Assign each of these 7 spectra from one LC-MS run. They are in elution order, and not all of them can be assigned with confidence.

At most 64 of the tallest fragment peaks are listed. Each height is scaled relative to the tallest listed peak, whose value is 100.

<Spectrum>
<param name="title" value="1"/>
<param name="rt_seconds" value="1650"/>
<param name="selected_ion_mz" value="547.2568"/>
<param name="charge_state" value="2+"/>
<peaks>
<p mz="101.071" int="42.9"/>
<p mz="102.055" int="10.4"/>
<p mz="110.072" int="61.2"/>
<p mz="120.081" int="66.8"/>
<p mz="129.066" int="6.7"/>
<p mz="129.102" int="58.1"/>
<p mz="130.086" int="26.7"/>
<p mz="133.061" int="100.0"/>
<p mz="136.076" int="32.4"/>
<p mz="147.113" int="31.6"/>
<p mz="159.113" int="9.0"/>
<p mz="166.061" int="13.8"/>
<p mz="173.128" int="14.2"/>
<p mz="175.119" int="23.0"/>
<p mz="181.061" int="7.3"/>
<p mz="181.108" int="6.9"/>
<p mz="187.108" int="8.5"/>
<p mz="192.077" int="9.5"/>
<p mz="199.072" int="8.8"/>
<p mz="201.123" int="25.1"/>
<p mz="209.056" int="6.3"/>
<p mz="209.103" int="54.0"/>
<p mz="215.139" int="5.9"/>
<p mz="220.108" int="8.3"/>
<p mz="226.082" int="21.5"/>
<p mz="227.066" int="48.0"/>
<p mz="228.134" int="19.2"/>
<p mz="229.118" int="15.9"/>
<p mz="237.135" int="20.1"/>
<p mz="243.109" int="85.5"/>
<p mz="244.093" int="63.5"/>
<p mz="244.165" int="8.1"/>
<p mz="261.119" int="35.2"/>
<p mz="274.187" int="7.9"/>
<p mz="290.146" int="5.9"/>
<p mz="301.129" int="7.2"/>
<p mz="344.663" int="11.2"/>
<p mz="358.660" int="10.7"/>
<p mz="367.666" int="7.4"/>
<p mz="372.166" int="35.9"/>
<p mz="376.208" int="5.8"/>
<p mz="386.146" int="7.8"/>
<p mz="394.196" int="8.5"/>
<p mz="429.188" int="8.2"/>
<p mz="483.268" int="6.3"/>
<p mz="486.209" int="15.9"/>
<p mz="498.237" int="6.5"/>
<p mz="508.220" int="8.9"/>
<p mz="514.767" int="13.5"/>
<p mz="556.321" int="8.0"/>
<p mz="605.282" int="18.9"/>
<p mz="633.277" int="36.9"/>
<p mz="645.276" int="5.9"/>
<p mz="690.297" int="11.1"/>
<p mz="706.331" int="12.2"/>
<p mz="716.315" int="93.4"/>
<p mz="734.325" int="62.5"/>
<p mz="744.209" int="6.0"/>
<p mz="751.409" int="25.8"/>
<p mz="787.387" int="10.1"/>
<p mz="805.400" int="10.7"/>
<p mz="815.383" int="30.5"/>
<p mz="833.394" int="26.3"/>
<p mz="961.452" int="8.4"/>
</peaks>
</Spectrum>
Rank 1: AHYGGFTVQN (confidence 99%)
Explained intensity: 67%; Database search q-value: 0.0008; Precursor neutral mass: 1092.499 Da
Identified fragments: immonium Q at 101.07 | immonium H at 110.07 | immonium F at 120.08 | y(1) at 133.06 | immonium Y at 136.08 | int TV-CO at 173.13 | a(2) at 181.11 | int TV at 201.12 | b(2) at 209.10 | int VQ at 228.13 | y(2)-H2O at 243.11 | y(2)-NH3 at 244.09 | y(2) at 261.12 | int HY at 301.13 | b(7)-H2O++ at 358.66 | b(7)++ at 367.67 | b(3) at 372.17 | b(4) at 429.19 | b(5) at 486.21 | a(6) at 605.28 | b(6) at 633.28 | a(7) at 706.33 | b(7)-H2O at 716.32 | b(7) at 734.33 | a(8) at 805.40 | b(8)-H2O at 815.38 | b(8) at 833.39 | b(9) at 961.45

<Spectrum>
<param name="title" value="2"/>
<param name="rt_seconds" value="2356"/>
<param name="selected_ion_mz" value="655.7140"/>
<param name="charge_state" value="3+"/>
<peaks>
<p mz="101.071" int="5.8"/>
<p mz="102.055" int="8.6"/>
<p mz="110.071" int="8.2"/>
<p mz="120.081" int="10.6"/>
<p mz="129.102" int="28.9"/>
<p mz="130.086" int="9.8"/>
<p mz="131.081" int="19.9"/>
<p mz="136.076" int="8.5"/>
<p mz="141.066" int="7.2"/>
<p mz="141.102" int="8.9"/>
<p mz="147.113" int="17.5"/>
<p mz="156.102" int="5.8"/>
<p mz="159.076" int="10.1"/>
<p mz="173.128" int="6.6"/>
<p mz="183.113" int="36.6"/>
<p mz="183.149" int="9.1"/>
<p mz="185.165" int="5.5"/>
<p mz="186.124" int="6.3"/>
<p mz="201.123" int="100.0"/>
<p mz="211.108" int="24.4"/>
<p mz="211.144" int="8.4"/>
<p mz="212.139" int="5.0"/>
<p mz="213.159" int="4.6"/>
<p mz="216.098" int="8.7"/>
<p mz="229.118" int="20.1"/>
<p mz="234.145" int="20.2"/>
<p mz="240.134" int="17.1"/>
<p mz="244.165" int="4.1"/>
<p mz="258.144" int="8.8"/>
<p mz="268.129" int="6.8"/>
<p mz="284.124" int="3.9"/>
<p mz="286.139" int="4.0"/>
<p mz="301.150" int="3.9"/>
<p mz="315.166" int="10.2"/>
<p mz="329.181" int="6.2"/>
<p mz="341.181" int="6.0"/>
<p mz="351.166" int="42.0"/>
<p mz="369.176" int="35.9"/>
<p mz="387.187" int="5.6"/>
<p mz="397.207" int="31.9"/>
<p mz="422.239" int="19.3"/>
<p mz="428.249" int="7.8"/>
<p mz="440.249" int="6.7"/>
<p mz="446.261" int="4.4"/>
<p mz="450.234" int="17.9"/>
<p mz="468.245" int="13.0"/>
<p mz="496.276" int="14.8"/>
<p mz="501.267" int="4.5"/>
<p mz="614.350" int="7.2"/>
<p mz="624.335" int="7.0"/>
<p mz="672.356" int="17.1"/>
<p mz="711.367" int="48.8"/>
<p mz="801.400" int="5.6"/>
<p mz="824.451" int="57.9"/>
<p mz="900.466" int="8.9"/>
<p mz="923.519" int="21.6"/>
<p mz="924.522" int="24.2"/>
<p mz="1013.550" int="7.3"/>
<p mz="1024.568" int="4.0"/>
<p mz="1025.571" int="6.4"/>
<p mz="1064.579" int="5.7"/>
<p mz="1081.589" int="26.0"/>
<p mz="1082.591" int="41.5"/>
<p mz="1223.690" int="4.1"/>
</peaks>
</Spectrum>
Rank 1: K(cam)DTVIKPLLVEPEGLEK (confidence 40%)
Precursor neutral mass: 1964.120 Da
Identified fragments: immonium E at 102.06 | y(1)-H2O at 129.10 | y(1)-NH3 at 130.09 | y(1) at 147.11 | y(2)-H2O at 258.14 | b(2)-NH3 at 284.12 | b(2) at 301.15 | y(4)-H2O at 428.25 | y(4) at 446.26 | b(4) at 501.27 | b(5) at 614.35 | y(6) at 672.36 | y(7) at 801.40 | y(8) at 900.47 | y(9) at 1013.55 | y(11) at 1223.69

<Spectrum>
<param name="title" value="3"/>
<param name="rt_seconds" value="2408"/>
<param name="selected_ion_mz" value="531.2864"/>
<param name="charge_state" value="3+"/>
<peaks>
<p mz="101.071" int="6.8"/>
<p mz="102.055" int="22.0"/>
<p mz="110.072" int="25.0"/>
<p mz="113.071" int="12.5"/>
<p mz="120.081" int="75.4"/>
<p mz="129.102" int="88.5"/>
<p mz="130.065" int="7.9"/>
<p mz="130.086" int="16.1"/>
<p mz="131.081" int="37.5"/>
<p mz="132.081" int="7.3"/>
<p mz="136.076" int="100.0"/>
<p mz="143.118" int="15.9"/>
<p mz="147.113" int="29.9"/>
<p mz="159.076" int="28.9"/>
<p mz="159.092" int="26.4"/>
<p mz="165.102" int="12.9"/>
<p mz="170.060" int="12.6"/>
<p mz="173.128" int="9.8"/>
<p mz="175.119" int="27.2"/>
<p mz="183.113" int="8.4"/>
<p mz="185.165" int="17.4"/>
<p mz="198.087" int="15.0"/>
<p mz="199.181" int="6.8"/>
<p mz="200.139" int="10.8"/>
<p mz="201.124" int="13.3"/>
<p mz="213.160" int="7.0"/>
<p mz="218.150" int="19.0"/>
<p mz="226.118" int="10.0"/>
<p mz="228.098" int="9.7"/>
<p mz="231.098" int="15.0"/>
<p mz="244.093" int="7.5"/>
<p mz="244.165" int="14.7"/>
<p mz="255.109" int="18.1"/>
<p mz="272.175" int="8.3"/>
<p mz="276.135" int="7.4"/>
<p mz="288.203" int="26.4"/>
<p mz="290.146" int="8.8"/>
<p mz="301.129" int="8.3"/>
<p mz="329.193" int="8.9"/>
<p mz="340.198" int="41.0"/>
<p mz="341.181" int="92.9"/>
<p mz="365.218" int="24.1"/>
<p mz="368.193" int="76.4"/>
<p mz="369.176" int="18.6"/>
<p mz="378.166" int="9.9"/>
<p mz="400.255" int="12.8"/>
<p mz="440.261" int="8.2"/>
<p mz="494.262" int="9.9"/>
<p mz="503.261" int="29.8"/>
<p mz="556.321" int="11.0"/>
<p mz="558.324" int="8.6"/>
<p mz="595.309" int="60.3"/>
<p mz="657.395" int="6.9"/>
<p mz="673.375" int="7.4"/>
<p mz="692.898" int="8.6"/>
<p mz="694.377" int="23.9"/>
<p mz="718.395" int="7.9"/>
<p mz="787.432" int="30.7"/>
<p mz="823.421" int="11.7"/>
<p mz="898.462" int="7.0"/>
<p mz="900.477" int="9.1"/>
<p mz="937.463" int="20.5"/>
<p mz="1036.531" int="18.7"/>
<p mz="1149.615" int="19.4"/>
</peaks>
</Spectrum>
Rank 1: no reliable match
Precursor neutral mass: 1590.837 Da

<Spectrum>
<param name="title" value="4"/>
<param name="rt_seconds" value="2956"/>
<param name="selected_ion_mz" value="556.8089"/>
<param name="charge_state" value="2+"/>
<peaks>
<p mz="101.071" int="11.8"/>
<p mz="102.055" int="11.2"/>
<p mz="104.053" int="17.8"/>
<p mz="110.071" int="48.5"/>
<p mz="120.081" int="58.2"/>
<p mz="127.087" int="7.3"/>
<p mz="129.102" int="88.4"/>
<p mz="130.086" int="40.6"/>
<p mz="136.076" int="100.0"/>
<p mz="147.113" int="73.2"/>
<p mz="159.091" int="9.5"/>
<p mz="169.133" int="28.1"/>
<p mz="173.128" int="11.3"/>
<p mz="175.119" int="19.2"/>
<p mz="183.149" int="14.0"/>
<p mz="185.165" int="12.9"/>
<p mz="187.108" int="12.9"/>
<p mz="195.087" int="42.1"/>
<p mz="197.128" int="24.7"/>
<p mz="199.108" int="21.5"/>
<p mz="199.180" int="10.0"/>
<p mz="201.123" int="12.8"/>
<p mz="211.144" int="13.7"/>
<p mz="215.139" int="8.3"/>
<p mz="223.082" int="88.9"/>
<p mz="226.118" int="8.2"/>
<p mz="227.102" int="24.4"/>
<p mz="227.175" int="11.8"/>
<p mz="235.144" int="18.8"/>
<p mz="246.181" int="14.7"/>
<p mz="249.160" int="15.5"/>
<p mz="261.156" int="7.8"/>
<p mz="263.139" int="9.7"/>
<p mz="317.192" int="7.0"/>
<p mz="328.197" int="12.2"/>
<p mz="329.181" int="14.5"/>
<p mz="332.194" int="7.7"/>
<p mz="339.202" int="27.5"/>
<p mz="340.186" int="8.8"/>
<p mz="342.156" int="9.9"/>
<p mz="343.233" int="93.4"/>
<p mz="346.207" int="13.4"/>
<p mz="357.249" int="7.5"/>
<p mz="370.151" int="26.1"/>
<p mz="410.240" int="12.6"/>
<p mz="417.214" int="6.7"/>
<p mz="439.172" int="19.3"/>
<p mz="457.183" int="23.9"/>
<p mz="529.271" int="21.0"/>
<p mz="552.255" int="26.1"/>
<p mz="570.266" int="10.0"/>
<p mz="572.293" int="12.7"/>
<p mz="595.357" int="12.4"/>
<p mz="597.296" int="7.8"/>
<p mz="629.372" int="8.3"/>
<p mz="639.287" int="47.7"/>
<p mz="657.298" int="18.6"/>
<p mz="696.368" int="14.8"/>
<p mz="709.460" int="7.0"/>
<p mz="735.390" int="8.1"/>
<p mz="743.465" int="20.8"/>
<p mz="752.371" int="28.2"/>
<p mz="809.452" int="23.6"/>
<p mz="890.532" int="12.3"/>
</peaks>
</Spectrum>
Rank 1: (fo)-GHFSISIPVK (confidence 90%)
Explained intensity: 61%; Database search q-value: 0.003; Precursor neutral mass: 1111.603 Da
Identified fragments: immonium H at 110.07 | immonium F at 120.08 | y(1)-H2O at 129.10 | y(1)-NH3 at 130.09 | y(1) at 147.11 | int PV-CO at 169.13 | int SI-CO at 173.13 | int IP-CO at 183.15 | a(2) at 195.09 | int PV at 197.13 | int SI at 201.12 | int IP at 211.14 | b(2) at 223.08 | y(2) at 246.18 | a(3) at 342.16 | y(3) at 343.23 | b(3) at 370.15 | b(4)-H2O at 439.17 | b(4) at 457.18 | b(5)-H2O at 552.26 | b(5) at 570.27 | b(6)-H2O at 639.29 | b(6) at 657.30 | y(7) at 743.47 | b(7)-H2O at 752.37 | y(8) at 890.53

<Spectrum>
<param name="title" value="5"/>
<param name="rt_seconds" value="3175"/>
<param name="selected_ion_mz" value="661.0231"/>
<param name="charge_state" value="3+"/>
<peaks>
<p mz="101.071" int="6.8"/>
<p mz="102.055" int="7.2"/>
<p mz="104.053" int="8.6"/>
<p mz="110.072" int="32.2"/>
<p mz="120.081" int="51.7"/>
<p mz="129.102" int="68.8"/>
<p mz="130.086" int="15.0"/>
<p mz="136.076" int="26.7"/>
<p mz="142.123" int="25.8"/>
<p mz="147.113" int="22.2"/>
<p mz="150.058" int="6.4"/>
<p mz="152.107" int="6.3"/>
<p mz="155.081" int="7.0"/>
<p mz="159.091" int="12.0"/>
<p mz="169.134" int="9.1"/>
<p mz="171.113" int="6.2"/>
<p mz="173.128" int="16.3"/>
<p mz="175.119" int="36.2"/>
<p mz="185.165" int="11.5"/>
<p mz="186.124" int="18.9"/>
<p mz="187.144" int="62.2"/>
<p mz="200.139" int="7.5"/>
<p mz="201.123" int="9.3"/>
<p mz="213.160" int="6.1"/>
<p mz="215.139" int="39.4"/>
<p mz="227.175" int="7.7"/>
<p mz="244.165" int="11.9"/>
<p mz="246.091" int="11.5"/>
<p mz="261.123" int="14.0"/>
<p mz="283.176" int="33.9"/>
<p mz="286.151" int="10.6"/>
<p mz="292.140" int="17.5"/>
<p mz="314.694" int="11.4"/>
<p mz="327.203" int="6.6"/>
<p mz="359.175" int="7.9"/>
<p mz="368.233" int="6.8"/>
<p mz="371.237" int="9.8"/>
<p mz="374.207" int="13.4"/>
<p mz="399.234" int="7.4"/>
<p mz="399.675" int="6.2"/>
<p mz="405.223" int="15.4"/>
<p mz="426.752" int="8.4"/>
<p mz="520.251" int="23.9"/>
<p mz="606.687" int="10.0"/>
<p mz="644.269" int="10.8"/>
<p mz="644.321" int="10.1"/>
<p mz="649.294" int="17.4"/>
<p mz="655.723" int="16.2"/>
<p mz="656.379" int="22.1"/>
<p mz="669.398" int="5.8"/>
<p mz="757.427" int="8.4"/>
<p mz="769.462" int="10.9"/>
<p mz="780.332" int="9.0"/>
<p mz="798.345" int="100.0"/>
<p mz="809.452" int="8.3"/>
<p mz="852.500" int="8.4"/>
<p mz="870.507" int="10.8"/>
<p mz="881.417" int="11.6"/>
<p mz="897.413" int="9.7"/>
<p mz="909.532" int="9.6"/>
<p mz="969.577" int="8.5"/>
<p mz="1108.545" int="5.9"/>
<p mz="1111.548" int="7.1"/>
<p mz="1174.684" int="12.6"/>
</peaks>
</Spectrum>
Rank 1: ITPGKPYILTVPGHLDEM (confidence 85%)
Explained intensity: 48%; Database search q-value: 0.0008; Precursor neutral mass: 1980.047 Da
Identified fragments: immonium E at 102.06 | immonium M at 104.05 | immonium H at 110.07 | immonium Y at 136.08 | y(1) at 150.06 | a(2) at 187.14 | b(2) at 215.14 | int PGK at 283.18 | int PGH at 292.14 | int PYI at 374.21 | y(7)++ at 399.68 | int PGHL at 405.22 | b(8)-H2O++ at 426.75 | int PGHLD at 520.25 | y(5) at 644.27 | int PGHLDE at 649.29 | int PGKPYI at 656.38 | b(13)++ at 669.40 | b(7) at 757.43 | y(7)-H2O at 780.33 | y(7) at 798.35 | b(8)-H2O at 852.50 | b(8) at 870.51 | y(8) at 897.41 | y(10) at 1111.55

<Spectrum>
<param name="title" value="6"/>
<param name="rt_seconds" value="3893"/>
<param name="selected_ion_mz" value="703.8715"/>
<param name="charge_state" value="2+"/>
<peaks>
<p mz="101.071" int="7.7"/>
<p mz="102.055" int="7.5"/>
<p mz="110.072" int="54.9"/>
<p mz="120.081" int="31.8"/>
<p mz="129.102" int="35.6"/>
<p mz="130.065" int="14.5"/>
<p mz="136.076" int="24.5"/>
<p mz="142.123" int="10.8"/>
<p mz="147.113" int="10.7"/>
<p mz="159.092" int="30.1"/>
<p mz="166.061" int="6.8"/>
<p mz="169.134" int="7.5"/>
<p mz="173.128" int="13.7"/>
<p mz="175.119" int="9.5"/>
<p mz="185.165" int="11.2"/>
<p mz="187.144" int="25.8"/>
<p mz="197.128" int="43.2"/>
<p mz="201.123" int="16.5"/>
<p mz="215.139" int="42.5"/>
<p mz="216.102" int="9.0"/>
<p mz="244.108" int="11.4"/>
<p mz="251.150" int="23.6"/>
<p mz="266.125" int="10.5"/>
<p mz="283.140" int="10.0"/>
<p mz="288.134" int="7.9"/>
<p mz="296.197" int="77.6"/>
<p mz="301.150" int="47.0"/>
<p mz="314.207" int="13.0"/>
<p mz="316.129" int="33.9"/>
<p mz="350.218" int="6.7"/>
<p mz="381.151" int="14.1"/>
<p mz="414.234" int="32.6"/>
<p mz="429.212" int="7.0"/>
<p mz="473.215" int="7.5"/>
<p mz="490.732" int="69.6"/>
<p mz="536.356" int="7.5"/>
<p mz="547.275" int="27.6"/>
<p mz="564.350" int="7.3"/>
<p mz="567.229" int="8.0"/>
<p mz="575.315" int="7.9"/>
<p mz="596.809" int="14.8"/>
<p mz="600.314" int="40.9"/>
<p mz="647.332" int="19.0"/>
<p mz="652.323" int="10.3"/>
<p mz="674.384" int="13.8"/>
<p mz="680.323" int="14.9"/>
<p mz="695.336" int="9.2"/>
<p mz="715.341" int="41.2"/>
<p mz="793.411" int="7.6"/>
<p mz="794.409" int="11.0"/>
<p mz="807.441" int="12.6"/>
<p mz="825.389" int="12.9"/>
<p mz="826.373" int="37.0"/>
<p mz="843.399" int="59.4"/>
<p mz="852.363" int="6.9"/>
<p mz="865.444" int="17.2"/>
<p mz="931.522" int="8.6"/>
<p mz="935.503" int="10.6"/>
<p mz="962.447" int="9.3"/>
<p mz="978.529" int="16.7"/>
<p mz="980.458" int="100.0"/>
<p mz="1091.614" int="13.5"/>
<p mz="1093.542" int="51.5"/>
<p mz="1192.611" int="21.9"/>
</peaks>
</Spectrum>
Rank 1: WEILAVSMSDKK (confidence 85%)
Explained intensity: 14%; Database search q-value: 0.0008; Precursor neutral mass: 1405.728 Da
Identified fragments: immonium E at 102.06 | y(1)-H2O at 129.10 | y(1) at 147.11 | immonium W at 159.09 | a(2) at 288.13 | b(2) at 316.13 | b(3) at 429.21 | y(6) at 695.34 | y(7) at 794.41 | y(8) at 865.44 | y(9) at 978.53 | y(10) at 1091.61

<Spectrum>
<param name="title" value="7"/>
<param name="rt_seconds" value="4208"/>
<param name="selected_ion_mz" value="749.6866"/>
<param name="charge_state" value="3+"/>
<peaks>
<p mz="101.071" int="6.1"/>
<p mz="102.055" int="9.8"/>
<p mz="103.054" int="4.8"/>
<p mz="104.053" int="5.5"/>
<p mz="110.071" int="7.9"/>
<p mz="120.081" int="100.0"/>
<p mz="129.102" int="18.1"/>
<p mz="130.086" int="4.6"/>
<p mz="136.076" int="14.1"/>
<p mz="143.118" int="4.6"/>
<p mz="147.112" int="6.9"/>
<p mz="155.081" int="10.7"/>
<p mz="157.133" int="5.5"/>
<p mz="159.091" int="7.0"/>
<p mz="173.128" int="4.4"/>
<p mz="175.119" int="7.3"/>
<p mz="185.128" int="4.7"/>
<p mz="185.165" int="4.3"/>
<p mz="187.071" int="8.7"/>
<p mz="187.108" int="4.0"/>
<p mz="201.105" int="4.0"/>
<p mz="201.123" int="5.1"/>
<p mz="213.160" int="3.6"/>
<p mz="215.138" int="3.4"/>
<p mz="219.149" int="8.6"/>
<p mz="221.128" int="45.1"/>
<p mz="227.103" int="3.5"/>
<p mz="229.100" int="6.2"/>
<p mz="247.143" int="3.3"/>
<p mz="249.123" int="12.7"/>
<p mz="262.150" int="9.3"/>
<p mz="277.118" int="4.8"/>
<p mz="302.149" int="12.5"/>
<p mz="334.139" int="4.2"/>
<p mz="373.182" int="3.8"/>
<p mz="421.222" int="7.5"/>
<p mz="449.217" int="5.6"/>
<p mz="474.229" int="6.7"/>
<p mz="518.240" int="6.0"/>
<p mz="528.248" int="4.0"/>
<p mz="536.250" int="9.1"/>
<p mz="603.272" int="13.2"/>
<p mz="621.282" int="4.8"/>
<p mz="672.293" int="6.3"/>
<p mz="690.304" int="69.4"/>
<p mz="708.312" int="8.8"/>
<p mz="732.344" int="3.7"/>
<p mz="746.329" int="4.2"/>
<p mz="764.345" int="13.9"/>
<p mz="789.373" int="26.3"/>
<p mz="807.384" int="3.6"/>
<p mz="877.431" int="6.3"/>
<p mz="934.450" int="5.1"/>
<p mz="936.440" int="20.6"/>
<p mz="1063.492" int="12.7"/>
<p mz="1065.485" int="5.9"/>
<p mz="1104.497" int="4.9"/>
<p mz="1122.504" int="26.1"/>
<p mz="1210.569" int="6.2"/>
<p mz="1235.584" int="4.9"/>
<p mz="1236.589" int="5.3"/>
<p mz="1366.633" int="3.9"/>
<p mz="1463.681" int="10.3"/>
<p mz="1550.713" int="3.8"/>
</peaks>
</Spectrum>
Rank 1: none found
Precursor neutral mass: 2246.038 Da

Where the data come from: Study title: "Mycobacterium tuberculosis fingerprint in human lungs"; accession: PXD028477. Species listed for the study: Homo sapiens and Mycobacterium tuberculosis H37Rv. Recorded for this sample: material: exhaled breath condensate; extract: total protein, trypsin digest. The digesting enzyme was trypsin. The mass spectrometer was Q Exactive HF-X.